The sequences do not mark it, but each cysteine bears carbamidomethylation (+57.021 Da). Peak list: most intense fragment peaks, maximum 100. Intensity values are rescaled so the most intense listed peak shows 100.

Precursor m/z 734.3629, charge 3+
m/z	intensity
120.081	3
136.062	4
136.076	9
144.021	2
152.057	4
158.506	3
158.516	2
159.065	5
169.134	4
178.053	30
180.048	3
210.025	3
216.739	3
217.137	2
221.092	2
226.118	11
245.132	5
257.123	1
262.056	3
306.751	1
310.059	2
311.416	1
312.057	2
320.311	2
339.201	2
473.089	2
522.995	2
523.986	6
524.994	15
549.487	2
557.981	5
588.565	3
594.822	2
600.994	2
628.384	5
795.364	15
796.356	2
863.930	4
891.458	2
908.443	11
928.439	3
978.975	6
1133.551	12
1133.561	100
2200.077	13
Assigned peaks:
* 628.384 = y5
* 594.822 = y10 2+
* 863.930 = y14 2+
* 928.439 = y15 2+
* 978.975 = y16 2+
* 245.132 = b2
* 217.137 = a2
* 120.081 = Imm-F
* 136.076 = Imm-Y
ID: LMTEFNYNSVM[Oxidation]QVPRVEK [high, 90%]
Modifications: oxidation on M11; Molecular formula: C96H153N25O30S2; Calculated mass: 2200.0657 Da; Precursor mass error: +0.5 ppm; Intensity explained: 12%; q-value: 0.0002; Protein match: Large ribosomal subunit protein uL5 (rplE, P62401); Taxon: Escherichia coli

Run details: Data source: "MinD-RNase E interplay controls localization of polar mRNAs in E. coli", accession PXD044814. The biological material was derived from Escherichia coli. Protease used: trypsin. Instrument | Q Exactive Plus. The peak lists were processed by MaxQuant, which moves fragments of known charge to their 1+ m/z.